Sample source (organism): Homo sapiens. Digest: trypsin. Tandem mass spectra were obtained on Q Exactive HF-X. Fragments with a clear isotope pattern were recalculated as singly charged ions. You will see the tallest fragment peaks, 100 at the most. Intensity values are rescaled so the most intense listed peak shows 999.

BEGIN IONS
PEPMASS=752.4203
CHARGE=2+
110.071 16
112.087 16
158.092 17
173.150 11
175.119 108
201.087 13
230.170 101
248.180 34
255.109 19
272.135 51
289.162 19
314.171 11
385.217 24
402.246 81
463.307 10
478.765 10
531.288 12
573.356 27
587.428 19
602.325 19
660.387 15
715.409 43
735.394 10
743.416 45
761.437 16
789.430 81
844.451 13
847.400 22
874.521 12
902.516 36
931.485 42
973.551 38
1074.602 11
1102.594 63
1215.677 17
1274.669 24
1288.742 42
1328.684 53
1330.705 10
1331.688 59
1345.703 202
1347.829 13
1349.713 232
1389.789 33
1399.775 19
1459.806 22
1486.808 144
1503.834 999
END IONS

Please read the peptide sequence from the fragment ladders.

The precursor is at m/z 752.4203, its charge is 2+, and its neutral mass is 1502.826 Da.

y series, reading in from the C-terminus, initial value water plus a proton (19.018):
y1 175.119: +156.101 = R
y2 289.162: +114.043 = N
y3 402.246: +113.084 = L/I
y4 531.288: +129.042 = E
y5 602.325: +71.037 = A
y6 715.409: +113.084 = L/I
y7 844.451: +129.042 = E
y8 931.485: +87.034 = S
y9 1288.742: +357.257 = K(+229.16)
y10 1389.789: +101.047 = T
Gap from the last y ion to MH+: 114.04 = N

b series, N-terminal residue first, counted from a proton (1.007):
b ion 573.356: +572.349 = residues left unassigned
b ion 660.387: +87.031 = S
b ion 789.430: +129.043 = E
b ion 902.516: +113.086 = L/I
b ion 973.551: +71.035 = A
b ion 1102.594: +129.043 = E
b ion 1215.677: +113.083 = L/I
MH+ less water exceeds the last b ion by 270.15, corresponding to a mass that would fit N + R

With a calculated mass of 1502.826 Da, NTK(tmt)SEIAELNR is the matched peptide. The steps do not tell L from I, so the letters chosen there are not shown by the ladders.

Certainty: confident, 99%
Identified fragments:
112.087: immonium R-NH3
158.092: y1-NH3
175.119: y1
230.170: intact tag
272.135: y2-NH3
289.162: y2
314.171: int. EIA
385.217: y3-NH3
402.246: y3
478.765: b7-NH3++
531.288: y4
573.356: b3
602.325: y5
660.387: b4
715.409: y6
743.416: parent-H2O++
761.437: a5
789.430: b5
844.451: y7
874.521: a6
902.516: b6
931.485: y8
973.551: b7
1074.602: a8
1102.594: b8
1215.677: b9
1288.742: y9
1389.789: y10
1503.834: parent